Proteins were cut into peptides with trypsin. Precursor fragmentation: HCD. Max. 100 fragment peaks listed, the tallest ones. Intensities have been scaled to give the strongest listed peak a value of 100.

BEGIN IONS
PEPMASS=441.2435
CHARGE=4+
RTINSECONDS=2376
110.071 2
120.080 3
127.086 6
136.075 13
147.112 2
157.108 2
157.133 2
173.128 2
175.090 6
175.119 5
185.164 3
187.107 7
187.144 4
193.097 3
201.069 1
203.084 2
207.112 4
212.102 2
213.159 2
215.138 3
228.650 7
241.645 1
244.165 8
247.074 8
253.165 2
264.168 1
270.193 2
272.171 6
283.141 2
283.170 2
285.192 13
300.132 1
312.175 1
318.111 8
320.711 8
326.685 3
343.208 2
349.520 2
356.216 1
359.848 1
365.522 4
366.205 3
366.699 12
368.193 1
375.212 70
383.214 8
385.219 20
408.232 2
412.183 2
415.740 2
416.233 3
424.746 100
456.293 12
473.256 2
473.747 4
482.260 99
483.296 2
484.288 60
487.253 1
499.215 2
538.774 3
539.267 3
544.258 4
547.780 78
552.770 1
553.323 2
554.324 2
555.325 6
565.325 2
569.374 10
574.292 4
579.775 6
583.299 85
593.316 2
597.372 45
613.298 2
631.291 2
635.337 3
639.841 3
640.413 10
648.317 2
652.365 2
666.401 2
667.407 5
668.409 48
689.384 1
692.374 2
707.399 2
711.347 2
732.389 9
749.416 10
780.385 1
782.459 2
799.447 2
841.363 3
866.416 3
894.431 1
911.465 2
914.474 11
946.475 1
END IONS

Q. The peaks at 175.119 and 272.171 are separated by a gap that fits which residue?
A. A gap of 97.052 fits proline (P), residue mass 97.053.

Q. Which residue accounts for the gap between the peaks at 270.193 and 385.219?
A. Measured gap 115.026 versus residue mass 115.027: a match to aspartate (D).

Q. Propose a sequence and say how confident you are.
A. IRDVLAMDVPSHRPR (almost certain, 99%)

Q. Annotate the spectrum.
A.
  110.071 imm. H
  127.086 b2-NH3 2+
  157.108 y1-H2O
  175.090 AM-CO internal
  175.119 y1
  185.164 VL-CO internal
  203.084 AM internal
  213.159 VL internal
  247.074 MD internal
  253.165 b2-NH3
  270.193 b2
  272.171 y2
  283.170 y4 2+
  318.111 AMD internal
  326.685 y5 2+
  365.522 y9 3+
  366.205 y6-H2O 2+
  366.699 y6-NH3 2+
  368.193 b3-NH3
  375.212 y6 2+
  385.219 b3
  415.740 y7-H2O 2+
  416.233 y7-NH3 2+
  424.746 y7 2+
  456.293 a4
  473.256 y8-H2O 2+
  473.747 y8-NH3 2+
  482.260 y8 2+
  484.288 b4
  538.774 y9-H2O 2+
  539.267 y9-NH3 2+
  547.780 y9 2+
  569.374 a5
  574.292 y10-H2O 2+
  583.299 y10 2+
  597.372 b5
  635.337 y5-NH3
  639.841 y11 2+
  640.413 a6
  652.365 y5
  668.409 b6
  732.389 y6-NH3
  749.416 y6
  799.447 b7
  914.474 b8

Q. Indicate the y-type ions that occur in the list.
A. y1, y2, y4, y5, y6, y7, y8, y9, y10 and y11.